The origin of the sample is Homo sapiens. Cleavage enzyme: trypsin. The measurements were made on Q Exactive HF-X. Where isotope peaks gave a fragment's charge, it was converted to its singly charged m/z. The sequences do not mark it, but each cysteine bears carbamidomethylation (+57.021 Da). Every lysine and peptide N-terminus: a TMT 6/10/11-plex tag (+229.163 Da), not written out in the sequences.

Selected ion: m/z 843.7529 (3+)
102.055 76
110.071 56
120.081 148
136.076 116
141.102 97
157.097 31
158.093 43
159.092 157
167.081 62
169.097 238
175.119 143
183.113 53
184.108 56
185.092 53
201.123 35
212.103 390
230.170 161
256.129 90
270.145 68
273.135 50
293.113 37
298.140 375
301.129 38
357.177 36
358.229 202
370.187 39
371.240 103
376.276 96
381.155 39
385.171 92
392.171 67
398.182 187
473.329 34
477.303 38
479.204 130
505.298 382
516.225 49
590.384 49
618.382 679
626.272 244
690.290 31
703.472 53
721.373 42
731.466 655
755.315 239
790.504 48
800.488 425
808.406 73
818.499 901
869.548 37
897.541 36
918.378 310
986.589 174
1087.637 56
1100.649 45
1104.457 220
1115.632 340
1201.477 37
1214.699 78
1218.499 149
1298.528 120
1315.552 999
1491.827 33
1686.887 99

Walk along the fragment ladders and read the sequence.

Precursor m/z 843.7529, charge 3+, neutral mass 2528.237 Da.

y ladder, read from the C-terminal end, beginning with water plus a proton (19.018):
y1 175.119: +156.101 = R
y3 392.171: +217.052 = perhaps C(+57.02) + G (order unknown)
y4 479.204: +87.033 = S
y5 626.272: +147.068 = F
y6 755.315: +129.043 = E
y7 918.378: +163.063 = Y
y8 1104.457: +186.079 = W
y9 1218.499: +114.042 = N
y10 1315.552: +97.053 = P
Mass difference, last y ion to MH+: 1213.69 = unidentified residues

b series, read from the N-terminus, beginning at a proton (1.007):
b1 358.229: +357.222 = Q with the terminal +229.16
b2 505.298: +147.069 = F
b3 618.382: +113.084 = L/I
b4 731.466: +113.084 = L/I
b5 818.499: +87.033 = S
b7 986.589: +168.090 = perhaps A + P (order unknown)
b8 1115.632: +129.043 = E
b9 1214.699: +99.067 = V

Sequence with mass gaps: QFLLS{168.090}EVPNWYEFS{217.052}R. Mass does not tell L from I, so L stands for either.

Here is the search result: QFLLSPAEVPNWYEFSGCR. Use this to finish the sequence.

PA accounts for the 168.090 gap (calc. 168.090).
GC[Carbamidomethyl] accounts for the 217.052 gap (calc. 217.052).
Calculated mass 2528.236 Da; observed 2528.237 Da.

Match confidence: confident, 99%
Labelled peaks: [(1315.552, "y10"), (818.499, "b5"), (618.382, "b3"), (731.466, "b4"), (800.488, "b5-18"), (212.103, "PN internal"), (505.298, "b2"), (298.140, "PAE internal"), (1115.632, "b8"), (918.378, "y7"), (626.272, "y5"), (755.315, "y6"), (169.097, "PA internal"), (1104.457, "y8"), (358.229, "b1"), (398.182, "PNW internal"), (986.589, "b7"), (230.170, "intact tag"), (159.092, "Imm-W"), (1218.499, "y9"), (120.081, "Imm-F"), (175.119, "y1"), (479.204, "y4"), (1298.528, "y10-17"), (136.076, "Imm-Y"), (141.102, "PA-28 internal"), (385.171, "SPAE internal"), (256.129, "SPA internal"), (1214.699, "b9"), (102.055, "Imm-E"), (392.171, "y3"), (167.081, "SP-18 internal"), (184.108, "PN-28 internal"), (1087.637, "a8"), (703.472, "a4"), (185.092, "SP internal"), (183.113, "LS-18 internal"), (273.135, "NW-28 internal"), (590.384, "a3"), (790.504, "a5"), (158.093, "y1-17"), (301.129, "NW internal"), (477.303, "a2"), (1201.477, "y9-17"), (293.113, "YE internal"), (897.541, "b6-18"), (201.123, "LS internal"), (690.290, "PNWYE internal"), (157.097, "SP-28 internal")]